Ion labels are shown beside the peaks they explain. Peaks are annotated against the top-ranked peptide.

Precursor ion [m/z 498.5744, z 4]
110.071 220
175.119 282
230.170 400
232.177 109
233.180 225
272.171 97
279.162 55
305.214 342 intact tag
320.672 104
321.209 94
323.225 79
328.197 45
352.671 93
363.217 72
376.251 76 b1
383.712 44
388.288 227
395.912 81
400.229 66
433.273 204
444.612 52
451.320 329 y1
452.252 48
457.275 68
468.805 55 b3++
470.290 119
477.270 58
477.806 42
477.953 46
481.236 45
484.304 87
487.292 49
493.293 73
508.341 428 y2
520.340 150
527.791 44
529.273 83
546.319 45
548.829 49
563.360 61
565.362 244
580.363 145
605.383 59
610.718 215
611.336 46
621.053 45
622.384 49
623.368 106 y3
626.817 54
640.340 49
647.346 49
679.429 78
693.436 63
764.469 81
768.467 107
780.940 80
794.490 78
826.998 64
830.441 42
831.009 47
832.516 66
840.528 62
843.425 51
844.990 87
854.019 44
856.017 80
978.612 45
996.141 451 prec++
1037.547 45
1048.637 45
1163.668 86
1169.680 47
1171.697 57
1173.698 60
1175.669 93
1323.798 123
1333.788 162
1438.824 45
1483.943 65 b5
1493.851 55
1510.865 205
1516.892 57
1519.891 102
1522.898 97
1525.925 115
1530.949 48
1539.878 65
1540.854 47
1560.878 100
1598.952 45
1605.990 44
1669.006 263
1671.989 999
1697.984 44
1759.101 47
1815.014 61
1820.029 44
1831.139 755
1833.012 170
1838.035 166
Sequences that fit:
  (+304.21)-AQK(+304.21)K(+304.21)DGK(+304.21) (confidence 0.90)
Modified residues: a TMTpro tag on the N-terminus, a TMTpro tag on K3, a TMTpro tag on K4 and a TMTpro tag on K7
Molecular formula: C64[13C]28H159N15[15N]8O23
Mass error: +0.2 ppm
Bonds covered: 5 of 6
Observed mass: 1990.268 Da

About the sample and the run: Species: Mus musculus. Recorded for this sample: strain: C57BL/6J; genotype: wild type; mixed in run: ages 6, 15, 24 and 30 months. Protease: trypsin. Which instrument? Orbitrap Fusion Lumos.